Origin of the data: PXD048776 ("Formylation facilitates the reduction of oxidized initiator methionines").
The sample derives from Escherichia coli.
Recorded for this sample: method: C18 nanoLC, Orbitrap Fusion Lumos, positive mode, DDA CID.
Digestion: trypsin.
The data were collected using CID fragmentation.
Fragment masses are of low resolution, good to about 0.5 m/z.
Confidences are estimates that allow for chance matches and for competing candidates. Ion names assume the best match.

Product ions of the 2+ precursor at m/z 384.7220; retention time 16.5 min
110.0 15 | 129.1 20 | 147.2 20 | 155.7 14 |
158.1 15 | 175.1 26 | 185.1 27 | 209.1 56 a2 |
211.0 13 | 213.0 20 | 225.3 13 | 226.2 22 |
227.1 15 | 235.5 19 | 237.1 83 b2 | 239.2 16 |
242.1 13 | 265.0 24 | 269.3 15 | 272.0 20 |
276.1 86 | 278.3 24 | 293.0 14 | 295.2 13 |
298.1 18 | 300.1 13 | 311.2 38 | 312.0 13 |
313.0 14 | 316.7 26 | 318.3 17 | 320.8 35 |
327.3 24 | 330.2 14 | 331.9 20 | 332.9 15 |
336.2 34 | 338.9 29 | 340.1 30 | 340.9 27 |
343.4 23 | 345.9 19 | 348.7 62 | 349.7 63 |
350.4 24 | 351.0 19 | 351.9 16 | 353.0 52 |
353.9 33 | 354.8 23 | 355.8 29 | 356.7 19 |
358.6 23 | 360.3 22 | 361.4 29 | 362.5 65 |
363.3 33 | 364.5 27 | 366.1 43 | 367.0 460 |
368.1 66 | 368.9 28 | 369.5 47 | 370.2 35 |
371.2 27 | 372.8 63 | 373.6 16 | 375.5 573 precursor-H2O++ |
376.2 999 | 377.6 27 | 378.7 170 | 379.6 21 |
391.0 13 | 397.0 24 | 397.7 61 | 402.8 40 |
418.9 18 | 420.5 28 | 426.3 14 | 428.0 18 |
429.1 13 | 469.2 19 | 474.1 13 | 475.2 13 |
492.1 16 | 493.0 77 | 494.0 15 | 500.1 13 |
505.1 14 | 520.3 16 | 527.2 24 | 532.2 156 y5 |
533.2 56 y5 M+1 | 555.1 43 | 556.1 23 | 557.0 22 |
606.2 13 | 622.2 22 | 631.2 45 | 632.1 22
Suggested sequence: HVLASNK
Probability correct: 80%
Close rivals: something unlisted, 20%
Precursor neutral mass: 767.429 Da